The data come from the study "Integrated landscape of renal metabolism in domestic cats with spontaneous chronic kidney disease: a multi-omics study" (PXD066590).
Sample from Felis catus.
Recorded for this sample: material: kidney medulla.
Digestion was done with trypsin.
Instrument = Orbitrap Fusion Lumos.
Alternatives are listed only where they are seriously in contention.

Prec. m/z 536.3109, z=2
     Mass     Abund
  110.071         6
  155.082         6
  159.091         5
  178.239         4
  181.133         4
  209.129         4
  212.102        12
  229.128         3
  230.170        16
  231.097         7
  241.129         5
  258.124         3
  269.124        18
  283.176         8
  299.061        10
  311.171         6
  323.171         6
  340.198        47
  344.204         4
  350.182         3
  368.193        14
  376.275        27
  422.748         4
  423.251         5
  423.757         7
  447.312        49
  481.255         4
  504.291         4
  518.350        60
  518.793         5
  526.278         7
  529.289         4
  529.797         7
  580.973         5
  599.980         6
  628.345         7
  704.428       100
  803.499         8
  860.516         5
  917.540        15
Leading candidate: GPGGVWAAK(+229.16)
Certainty: 99%
PTMs: a TMT 6/10/11-plex tag on K9 | Calculated monoisotopic mass: 1070.6076 Da | Precursor error: -0.3 ppm | Bond coverage: 7 of 8 | Organism: Felis catus | Neutral mass: 1070.607 Da | Order not fixed by the main ion series: G1-P2
Peak labels: 704.43 = y4 | 518.35 = y3 | 447.31 = y2 | 340.20 = a5 | 376.28 = y1 | 269.12 = b4 | 230.17 = intact tag | 917.54 = y7 | 368.19 = b5 | 212.10 = b3 | 803.50 = y5 | 311.17 = int. PGGV | 155.08 = b2 | 159.09 = immonium W | 860.52 = y6 | 241.13 = a4 | 344.20 = y4-NH3++ | 350.18 = b5-H2O | 258.12 = int. WA